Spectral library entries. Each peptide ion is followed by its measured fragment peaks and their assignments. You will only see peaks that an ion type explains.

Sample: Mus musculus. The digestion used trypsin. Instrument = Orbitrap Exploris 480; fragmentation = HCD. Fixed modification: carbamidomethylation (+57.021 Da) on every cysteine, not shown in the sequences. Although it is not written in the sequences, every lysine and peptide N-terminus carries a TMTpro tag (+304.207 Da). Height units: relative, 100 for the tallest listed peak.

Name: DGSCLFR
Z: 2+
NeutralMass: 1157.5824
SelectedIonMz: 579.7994
mz: [112.087, 120.081, 158.092, 175.119, 287.081, 305.091, 305.161, 305.214, 322.187, 420.241, 564.295, 696.331, 724.325, 739.356, 809.414, 837.410]
intensity: [11, 30, 17, 63, 5, 7, 11, 22, 8, 17, 10, 9, 27, 100, 9, 9]
annotation: ["imm R-NH3", "imm F", "y1-NH3", "y1", "int. GSC-H2O", "int. GSC", "y2-NH3", "whole tag", "y2", "b1", "b3", "a4", "b4", "y6", "a5", "b5"]
Match probability: 0.95

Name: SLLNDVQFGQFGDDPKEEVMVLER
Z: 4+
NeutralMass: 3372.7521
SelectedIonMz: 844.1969
mz: [101.071, 120.081, 175.119, 186.087, 205.097, 228.134, 230.077, 304.161, 305.215, 333.156, 343.162, 392.246, 417.246, 505.331, 516.314, 618.413, 647.356, 746.424, 767.435, 824.949, 847.485, 875.467, 882.462, 910.973, 946.554, 984.508, 1004.508, 1040.022, 1074.612, 1077.048, 1150.583, 1206.102, 1533.866]
intensity: [20, 48, 21, 8, 5, 7, 15, 4, 12, 10, 7, 16, 10, 50, 5, 42, 8, 9, 72, 15, 100, 7, 5, 22, 28, 18, 5, 4, 16, 13, 9, 4, 7]
annotation: ["imm Q", "imm F", "y1", "int. GQ", "int. FG", "int. LN", "int. ND", "y2", "whole tag", "int. QFG", "int. LND", "b1", "y3", "b2", "y4", "b3", "y5", "y6", "y10++", "y11++", "b5", "y7", "y12++", "y13++", "b6", "y14++", "y8", "y15-NH3++", "b7", "y16++", "y17++", "y18-NH3++", "y10"]
Match probability: 0.99

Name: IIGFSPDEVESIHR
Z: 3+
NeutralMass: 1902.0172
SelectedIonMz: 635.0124
mz: [102.055, 110.071, 120.081, 157.097, 158.092, 175.119, 185.092, 201.123, 213.087, 229.118, 235.108, 245.077, 282.108, 292.129, 295.151, 300.119, 305.214, 312.178, 342.129, 390.303, 418.298, 425.262, 429.161, 441.198, 495.267, 503.388, 512.294, 531.382, 541.267, 588.404, 623.326, 624.308, 641.336, 707.477, 723.378, 735.472, 740.405, 794.509, 804.494, 822.504, 851.436, 869.447, 966.463, 967.449, 984.474, 1034.584, 1063.517, 1064.503, 1081.527, 1163.625, 1168.558]
intensity: [6, 16, 100, 6, 4, 40, 18, 5, 39, 3, 3, 6, 3, 4, 14, 10, 16, 15, 30, 32, 70, 7, 4, 5, 4, 3, 39, 36, 7, 100, 6, 4, 57, 28, 3, 44, 39, 9, 9, 34, 13, 38, 4, 5, 49, 4, 4, 4, 48, 3, 7]
annotation: ["imm E", "imm H", "imm F", "int. SP-CO", "y1-NH3", "y1", "int. SP", "int. SI", "int. PD", "int. EV", "int. FS", "int. DE", "int. SPD-H2O", "int. GFS", "y2-NH3", "int. SPD", "whole tag", "y2", "int. PDE", "a1", "b1", "y3", "int. SPDE", "int. PDEV", "y4-NH3", "a2", "y4", "b2", "y9++", "b3", "y5-H2O", "y5-NH3", "y5", "a4", "y6-NH3", "b4", "y6", "a5", "b5-H2O", "b5", "y7-H2O", "y7", "y8-H2O", "y8-NH3", "y8", "b7", "y9-H2O", "y9-NH3", "y9", "b8", "y10"]
Match probability: 0.99

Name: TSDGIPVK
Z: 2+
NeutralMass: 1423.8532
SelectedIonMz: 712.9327
mz: [260.088, 305.214, 378.267, 406.262, 451.320, 493.293, 550.388, 590.304, 608.321, 629.428, 637.347, 647.441, 665.342, 703.929, 750.431, 760.416, 760.524, 778.426, 817.547, 875.479, 932.573, 946.552, 974.547, 1019.606]
intensity: [1, 10, 3, 11, 33, 2, 4, 1, 25, 1, 1, 100, 39, 1, 37, 2, 3, 52, 10, 3, 2, 2, 8, 4]
annotation: ["int. SDG", "whole tag", "a1", "b1", "y1", "b2", "y2", "b3-H2O", "b3", "y3-H2O", "a4", "y3", "b4", "prec-H2O++", "a5", "b5-H2O", "y4", "b5", "y5", "b6", "y6", "a7", "b7", "y7"]
Match probability: 0.99

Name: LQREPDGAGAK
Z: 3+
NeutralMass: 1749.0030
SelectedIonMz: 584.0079
mz: [101.071, 102.055, 305.214, 351.733, 418.299, 451.320, 522.294, 522.355, 546.360, 579.379, 685.431, 707.437, 814.475, 919.521, 1043.581]
intensity: [15, 17, 87, 13, 30, 70, 100, 12, 14, 32, 13, 70, 23, 31, 30]
annotation: ["imm Q", "imm E", "whole tag", "b3++", "b1", "y1", "b6++", "y2", "b2", "y3", "b3-NH3", "y5", "b4-NH3", "y7", "b6"]
Match probability: 0.99

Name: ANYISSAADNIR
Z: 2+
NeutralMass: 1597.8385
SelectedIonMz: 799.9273
mz: [112.087, 136.076, 158.092, 175.119, 288.203, 305.214, 348.256, 376.251, 385.220, 402.246, 490.295, 625.358, 653.359, 746.379, 766.442, 833.410, 853.473, 946.494, 1109.557, 1197.604, 1198.612, 1223.596]
intensity: [7, 21, 18, 70, 11, 34, 18, 30, 17, 100, 22, 10, 37, 10, 15, 18, 7, 11, 6, 6, 9, 9]
annotation: ["imm R-NH3", "imm Y", "y1-NH3", "y1", "y2", "whole tag", "a1", "b1", "y3-NH3", "y3", "b2", "a3", "b3", "y7", "b4", "y8", "b5", "y9", "y10", "b9", "b9 isotope", "y11"]
Match probability: 0.99